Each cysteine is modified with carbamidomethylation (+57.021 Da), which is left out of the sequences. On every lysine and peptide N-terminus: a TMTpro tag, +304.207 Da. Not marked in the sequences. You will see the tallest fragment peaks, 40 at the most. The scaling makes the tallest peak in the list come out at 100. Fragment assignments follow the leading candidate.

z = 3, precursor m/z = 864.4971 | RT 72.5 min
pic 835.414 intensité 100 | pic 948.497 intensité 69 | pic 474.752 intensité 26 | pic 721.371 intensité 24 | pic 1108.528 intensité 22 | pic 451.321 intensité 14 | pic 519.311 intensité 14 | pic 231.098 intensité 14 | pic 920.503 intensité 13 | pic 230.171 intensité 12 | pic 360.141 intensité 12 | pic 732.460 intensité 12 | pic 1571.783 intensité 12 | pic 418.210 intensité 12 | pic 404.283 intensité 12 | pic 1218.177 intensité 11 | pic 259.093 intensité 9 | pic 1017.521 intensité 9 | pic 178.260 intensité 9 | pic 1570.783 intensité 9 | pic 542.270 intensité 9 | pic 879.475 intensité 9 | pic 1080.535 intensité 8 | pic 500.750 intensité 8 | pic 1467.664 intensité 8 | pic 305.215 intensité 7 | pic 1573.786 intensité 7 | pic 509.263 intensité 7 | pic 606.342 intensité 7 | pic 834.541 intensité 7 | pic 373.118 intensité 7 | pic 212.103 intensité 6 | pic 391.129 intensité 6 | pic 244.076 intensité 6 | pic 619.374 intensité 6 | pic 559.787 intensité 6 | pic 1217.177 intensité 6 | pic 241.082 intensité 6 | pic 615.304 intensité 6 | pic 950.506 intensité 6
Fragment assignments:
451.32 y1
834.54 y5
879.48 b9^2+
950.51 b11^2+
305.22 whole tag
Possible identities: {"MQFEQKEIDAALQK": 0.60}
Observed mass: 2590.469 Da

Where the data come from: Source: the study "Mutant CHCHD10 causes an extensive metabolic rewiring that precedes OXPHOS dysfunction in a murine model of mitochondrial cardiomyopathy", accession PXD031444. Taxonomy: Mus musculus. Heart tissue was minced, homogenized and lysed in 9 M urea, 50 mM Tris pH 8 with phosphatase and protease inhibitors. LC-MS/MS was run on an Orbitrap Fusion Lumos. Experimental condition: material: heart. Protease used: trypsin. Note that the data were acquired on Orbitrap Fusion Lumos with HCD fragmentation.